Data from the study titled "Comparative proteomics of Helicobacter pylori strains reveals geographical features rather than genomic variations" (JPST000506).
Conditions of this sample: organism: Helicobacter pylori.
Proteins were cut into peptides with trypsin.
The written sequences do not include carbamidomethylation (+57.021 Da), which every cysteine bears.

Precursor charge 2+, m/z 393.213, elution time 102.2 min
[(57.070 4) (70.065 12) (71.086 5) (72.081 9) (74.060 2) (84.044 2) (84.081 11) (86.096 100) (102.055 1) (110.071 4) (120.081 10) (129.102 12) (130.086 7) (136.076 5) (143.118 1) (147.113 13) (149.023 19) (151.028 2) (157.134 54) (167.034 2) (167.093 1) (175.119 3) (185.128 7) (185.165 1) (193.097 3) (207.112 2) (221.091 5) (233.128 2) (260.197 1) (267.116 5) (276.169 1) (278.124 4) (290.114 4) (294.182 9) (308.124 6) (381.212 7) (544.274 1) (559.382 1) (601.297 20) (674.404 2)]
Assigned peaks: y1 at 147.113, y2 at 294.182, y3 at 381.212, y4 at 544.274, y5 at 601.297, b2 at 185.128, y1-H2O at 129.102, y1-NH3 at 130.086, y2-H2O at 276.169, a2 at 157.134, internal GY-CO at 193.097, internal GY at 221.091, internal GYS-H2O at 290.114, internal GYS at 308.124, imm(K-NH3) at 84.081, imm(L/I) at 86.096, imm(F) at 120.081, imm(Y) at 136.076
Peptide matches: {"ALGYSFK": "very strong"}
Elemental formula: C38H56N8O10 | Calculated monoisotopic mass: 784.4119 Da | Matched intensity: 76% | Cleavages seen: 5 of 6 | From protein: Ribonuclease 3 (rnc, P56118) | Location: 24-30 | Protein's organism: Helicobacter pylori | Precursor neutral mass: 784.411 Da | Order not fixed by the main ion series: A1-L2